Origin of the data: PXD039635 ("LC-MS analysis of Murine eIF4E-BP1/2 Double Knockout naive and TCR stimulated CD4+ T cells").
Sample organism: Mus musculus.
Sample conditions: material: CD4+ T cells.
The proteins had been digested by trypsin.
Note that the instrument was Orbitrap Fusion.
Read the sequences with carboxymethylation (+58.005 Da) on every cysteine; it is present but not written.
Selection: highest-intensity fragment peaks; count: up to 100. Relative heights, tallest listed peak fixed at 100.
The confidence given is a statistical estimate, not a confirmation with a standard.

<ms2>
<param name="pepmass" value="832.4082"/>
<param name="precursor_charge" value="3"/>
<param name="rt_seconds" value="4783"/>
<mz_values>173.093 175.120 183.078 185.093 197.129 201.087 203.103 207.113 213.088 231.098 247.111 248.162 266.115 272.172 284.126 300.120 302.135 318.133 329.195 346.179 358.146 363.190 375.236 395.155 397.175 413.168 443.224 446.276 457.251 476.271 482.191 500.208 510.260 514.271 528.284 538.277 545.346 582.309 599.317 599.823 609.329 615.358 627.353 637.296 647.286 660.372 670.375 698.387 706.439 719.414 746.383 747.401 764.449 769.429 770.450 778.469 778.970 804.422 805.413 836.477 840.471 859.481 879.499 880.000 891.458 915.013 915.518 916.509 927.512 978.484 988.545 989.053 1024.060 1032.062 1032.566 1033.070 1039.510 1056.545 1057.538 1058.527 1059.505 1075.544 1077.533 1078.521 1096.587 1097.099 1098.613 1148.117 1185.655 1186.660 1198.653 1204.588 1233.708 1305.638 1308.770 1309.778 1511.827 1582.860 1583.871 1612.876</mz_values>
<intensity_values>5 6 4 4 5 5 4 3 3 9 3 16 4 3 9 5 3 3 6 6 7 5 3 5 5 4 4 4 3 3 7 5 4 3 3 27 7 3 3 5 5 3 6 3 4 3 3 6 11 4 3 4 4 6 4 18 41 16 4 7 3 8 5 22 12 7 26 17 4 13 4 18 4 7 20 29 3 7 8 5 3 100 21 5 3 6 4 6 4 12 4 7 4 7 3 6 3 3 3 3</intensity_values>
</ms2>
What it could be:
  VASGQALAAFCLTEPSSGSDVASIR - 0.99
Monoisotopic mass: 2494.2010 Da; Precursor mass error: +0.7 ppm; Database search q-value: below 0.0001; Measured neutral mass: 2494.203 Da; Residues the ladder does not order: V1-Q5, F10-L12, S23-I24
Explained peaks: 175.120: y1+, 284.126: int. SDV-H2O, 302.135: int. SDV, 375.236: y3+, 443.224: b5+, 446.276: y4+, 514.271: b6+, 538.277: y11++, 545.346: y5+, 627.353: b7+, 660.372: y6+, 698.387: b8+, 747.401: y7+, 769.429: b9+, 804.422: y8+, 891.458: y9+, 978.484: y10+, 1057.538: y11-H2O+, 1058.527: y11-NH3+, 1059.505: b11-H2O+, 1075.544: y11+, 1204.588: y12+, 1305.638: y13+